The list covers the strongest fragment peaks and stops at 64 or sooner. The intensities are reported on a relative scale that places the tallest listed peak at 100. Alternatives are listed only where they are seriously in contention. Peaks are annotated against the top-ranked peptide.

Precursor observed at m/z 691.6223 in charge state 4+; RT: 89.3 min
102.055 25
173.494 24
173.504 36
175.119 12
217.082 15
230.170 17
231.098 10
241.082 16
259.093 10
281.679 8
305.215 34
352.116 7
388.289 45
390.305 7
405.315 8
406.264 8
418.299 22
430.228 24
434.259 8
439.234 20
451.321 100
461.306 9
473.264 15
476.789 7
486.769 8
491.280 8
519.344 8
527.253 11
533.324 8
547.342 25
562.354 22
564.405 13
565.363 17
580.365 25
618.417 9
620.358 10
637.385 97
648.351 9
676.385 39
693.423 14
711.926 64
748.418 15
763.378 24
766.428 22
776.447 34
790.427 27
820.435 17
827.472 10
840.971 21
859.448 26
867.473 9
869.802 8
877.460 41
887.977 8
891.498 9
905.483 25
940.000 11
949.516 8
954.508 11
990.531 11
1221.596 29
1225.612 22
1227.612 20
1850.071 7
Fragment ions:
451.32,y1 +K(tmtpro)
580.37,y2 +E
637.39,y3 +G
766.43,y4 +E
867.47,y5 +T
954.51,y6 +S
418.30,b1 +(tmtpro)-I
547.34,b2 +E
676.39,b3 +E
790.43,b4 +N
877.46,b5 +S
711.93,b7++ +LK(tmtpro)
776.45,b8++ +E
840.97,b9++ +E
905.48,b10++ +E
562.35,y2-H2O
281.68,y2-H2O++
620.36,y3-NH3
748.42,y4-H2O
859.45,b5-H2O
940.00,b11-H2O++
390.31,a1
519.34,a2
217.08,internal-ES
231.10,internal-TE
241.08,internal-EE-H2O
259.09,internal-EE
820.44,internal-K(tmtpro)EEE
102.06,immonium E
305.22,whole tag
Plausible peptides:
1. (tmtpro)-IEENSLK(tmtpro)EEESTEGEK(tmtpro)	0.99
Precursor mass error: -1.5 ppm; Bond coverage: 14 of 15; Source protein: Chromodomain-helicase-DNA-binding protein 4 (Chd4, Q6PDQ2); Residues: 1559-1574; Organism: Mus musculus; Residues the ladder does not order: L6-K7

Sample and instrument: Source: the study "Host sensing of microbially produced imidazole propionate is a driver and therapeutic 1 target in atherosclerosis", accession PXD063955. The biological material was derived from Mus musculus. Protease for the digest: trypsin. Acquired on Orbitrap Fusion with HCD.